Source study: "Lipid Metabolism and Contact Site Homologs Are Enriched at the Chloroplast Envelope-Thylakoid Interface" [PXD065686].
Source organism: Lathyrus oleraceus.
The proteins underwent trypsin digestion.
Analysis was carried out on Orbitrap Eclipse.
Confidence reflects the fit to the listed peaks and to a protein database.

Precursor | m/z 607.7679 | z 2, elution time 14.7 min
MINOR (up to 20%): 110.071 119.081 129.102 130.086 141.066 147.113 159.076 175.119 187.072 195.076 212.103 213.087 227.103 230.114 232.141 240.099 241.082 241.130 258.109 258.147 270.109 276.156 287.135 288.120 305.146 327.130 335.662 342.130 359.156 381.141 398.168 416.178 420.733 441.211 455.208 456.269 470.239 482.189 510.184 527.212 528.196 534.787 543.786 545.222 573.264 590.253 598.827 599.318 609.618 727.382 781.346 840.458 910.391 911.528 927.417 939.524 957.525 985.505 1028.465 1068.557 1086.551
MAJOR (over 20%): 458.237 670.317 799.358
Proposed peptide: ADTQEPDPEGR
Match confidence: very high, 99%
Formula: C48H75N15O22
Calculated mass: 1213.5211 Da
Precursor mass error: +0.1 ppm
Bonds covered: 8 of 10
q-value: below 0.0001
From protein: Thylakoid lumenal 29 kDa protein (KIW84_022219, A0A9D4YA34)
Species: Pisum sativum
Residues whose order the peaks leave open: A1-D2, P8-E9
Ions assigned: 175.12 is y1; 232.14 is y2; 458.24 is y4; 573.26 is y5; 287.14 is y5^2; 670.32 is y6; 335.66 is y6^2; 799.36 is y7; 927.42 is y8; 1028.47 is y9; 187.07 is b2; 288.12 is b3; 416.18 is b4; 545.22 is b5; 441.21 is y4-17; 781.35 is y7-18; 910.39 is y8-17; 455.21 is y8-18^2; 270.11 is b3-18; 398.17 is b4-18; 527.21 is b5-18; 528.20 is b5-17; 159.08 is a2; 212.10 is TQ-18 internal; 213.09 is PD internal; 227.10 is EP internal; 230.11 is TQ internal; 240.10 is QE-18 internal; 258.11 is QE internal; 342.13 is EPD internal; 359.16 is TQE internal